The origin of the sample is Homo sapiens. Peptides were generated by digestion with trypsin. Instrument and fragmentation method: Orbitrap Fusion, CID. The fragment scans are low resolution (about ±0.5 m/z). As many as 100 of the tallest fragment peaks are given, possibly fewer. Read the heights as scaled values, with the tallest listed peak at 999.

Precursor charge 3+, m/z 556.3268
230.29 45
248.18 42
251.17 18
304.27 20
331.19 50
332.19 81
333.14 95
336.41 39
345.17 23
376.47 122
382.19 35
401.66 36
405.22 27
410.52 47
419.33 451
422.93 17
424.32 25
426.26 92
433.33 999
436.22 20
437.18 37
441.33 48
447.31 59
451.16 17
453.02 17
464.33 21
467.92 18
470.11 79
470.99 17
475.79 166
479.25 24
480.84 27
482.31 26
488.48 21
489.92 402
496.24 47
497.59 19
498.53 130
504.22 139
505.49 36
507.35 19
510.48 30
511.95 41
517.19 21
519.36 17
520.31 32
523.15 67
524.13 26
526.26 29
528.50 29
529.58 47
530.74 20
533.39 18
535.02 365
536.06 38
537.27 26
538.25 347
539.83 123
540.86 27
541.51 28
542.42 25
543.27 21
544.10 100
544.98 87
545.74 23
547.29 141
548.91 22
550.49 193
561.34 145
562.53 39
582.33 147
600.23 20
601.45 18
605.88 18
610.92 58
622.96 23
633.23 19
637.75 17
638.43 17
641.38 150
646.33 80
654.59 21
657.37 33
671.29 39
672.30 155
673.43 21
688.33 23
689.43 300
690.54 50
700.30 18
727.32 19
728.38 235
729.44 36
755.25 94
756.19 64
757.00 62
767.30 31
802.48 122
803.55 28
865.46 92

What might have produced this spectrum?
1. (+229.16)-EK(+42.01)AGAHLQGGAK(+229.16) (99%)

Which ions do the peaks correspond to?
447.31 -> y2+ +AK(+229.16), 504.22 -> y3+ +G, 561.34 -> y4+ +G, 689.43 -> y5+ +Q, 802.48 -> y6+ +L, 657.37 -> b4+, 728.38 -> b5+ +A, 865.46 -> b6+ +H, 433.33 -> b6++, 489.92 -> b7++ +L, 646.33 -> b11++, 672.30 -> y5-NH3+, 331.19 -> a1+, 582.33 -> b9++ or b3-H2O+, 550.49 -> precursor-H2O+++, 562.53 -> y4+ iso1, 673.43 -> y5-NH3+ iso1, 690.54 -> y5+ iso1, 729.44 -> b5+ iso1, 803.55 -> y6+ iso1

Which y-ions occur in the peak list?
y2, y3, y4, y5 and y6.

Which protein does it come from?
Glyceraldehyde-3-phosphate dehydrogenase (GAPDH, P04406), residues 106 to 117.